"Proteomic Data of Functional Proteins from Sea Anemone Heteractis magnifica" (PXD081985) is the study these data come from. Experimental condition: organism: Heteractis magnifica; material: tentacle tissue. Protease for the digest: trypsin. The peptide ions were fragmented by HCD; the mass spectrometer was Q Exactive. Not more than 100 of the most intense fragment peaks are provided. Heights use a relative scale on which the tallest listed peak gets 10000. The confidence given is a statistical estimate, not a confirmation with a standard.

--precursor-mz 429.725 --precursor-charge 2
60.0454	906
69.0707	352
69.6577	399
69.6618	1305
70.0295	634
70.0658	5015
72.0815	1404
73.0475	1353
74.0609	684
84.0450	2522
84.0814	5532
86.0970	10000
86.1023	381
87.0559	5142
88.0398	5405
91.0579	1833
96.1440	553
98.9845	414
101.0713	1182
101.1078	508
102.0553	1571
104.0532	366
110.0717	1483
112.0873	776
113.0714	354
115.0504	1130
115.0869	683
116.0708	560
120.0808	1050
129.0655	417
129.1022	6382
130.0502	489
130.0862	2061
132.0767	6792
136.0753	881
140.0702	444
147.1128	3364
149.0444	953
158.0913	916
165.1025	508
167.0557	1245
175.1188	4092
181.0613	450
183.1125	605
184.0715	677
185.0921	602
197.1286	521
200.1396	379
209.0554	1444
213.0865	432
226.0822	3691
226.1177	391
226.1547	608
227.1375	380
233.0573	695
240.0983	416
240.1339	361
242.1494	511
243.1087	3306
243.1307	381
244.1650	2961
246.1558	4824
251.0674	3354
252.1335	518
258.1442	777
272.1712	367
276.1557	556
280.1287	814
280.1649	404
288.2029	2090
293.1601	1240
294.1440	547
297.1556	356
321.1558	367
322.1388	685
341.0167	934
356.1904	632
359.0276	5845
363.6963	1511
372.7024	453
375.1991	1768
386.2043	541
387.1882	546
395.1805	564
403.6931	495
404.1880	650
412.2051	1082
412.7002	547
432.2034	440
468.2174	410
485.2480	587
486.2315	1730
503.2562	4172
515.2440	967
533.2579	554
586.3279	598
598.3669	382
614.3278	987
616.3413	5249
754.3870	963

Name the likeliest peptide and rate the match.
NQLQEAR
ID confidence: 99%

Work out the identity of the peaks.
84.0450 (E-H2O immonium), 86.0970 (L/I immonium), 87.0559 (a1), 101.0713 (Q immonium), 102.0553 (E immonium), 112.0873 (R-NH3 immonium), 158.0913 (y1-NH3), 175.1188 (y1), 226.0822 (b2-NH3), 243.1087 (b2), 246.1558 (y2), 252.1335 (y4++), 356.1904 (b3), 363.6963 (y6-H2O++), 372.7024 (y6++), 375.1991 (y3), 485.2480 (y4-H2O), 486.2315 (y4-NH3), 503.2562 (y4), 616.3413 (y5)

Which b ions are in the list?
b2 and b3.